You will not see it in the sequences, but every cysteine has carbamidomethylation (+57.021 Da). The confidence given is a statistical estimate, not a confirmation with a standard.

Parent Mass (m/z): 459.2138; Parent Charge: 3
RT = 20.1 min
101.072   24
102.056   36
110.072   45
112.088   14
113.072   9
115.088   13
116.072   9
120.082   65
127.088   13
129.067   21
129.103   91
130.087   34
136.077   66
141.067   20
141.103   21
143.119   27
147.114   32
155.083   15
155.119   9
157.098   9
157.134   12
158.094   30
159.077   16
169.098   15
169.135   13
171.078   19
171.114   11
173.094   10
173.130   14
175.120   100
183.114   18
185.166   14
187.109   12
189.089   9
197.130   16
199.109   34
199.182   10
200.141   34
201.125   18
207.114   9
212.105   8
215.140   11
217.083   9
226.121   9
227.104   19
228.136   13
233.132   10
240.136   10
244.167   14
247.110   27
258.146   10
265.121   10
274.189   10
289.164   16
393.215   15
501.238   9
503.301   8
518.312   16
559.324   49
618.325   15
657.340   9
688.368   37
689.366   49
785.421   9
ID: EYTDDSFTNRK
Certainty: low, 60%
Peak labels:
101.072   24 unknown
102.056   36 a1
110.072   45 unknown
112.088   14 imm. R-NH3
113.072   9 unknown
115.088   13 unknown
116.072   9 unknown
120.082   65 imm. F
127.088   13 unknown
129.067   21 unknown
129.103   91 y1-H2O
130.087   34 y1-NH3
136.077   66 imm. Y
141.067   20 unknown
141.103   21 unknown
143.119   27 unknown
147.114   32 y1
155.083   15 unknown
155.119   9 unknown
157.098   9 unknown
157.134   12 unknown
158.094   30 unknown
159.077   16 unknown
169.098   15 unknown
169.135   13 unknown
171.078   19 unknown
171.114   11 unknown
173.094   10 unknown
173.130   14 unknown
175.120   100 unknown
183.114   18 unknown
185.166   14 unknown
187.109   12 unknown
189.089   9 unknown
197.130   16 unknown
199.109   34 unknown
199.182   10 unknown
200.141   34 unknown
201.125   18 unknown
207.114   9 unknown
212.105   8 unknown
215.140   11 unknown
217.083   9 unknown
226.121   9 unknown
227.104   19 unknown
228.136   13 unknown
233.132   10 unknown
240.136   10 unknown
244.167   14 unknown
247.110   27 unknown
258.146   10 unknown
265.121   10 a2
274.189   10 unknown
289.164   16 unknown
393.215   15 unknown
501.238   9 unknown
503.301   8 unknown
518.312   16 y4
559.324   49 unknown
618.325   15 unknown
657.340   9 unknown
688.368   37 unknown
689.366   49 unknown
785.421   9 unknown

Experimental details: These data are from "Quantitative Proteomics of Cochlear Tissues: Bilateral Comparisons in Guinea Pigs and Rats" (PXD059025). The study's record names Rattus norvegicus and Cavia porcellus. The sample: run type: fraction series; material: cochlea (whole tissue); health: healthy; extract: SDS-PAGE in-gel trypsin digest; fraction: gel slice 2. The proteins were cleaved with trypsin. Instrument: Q Exactive (fragmentation by HCD).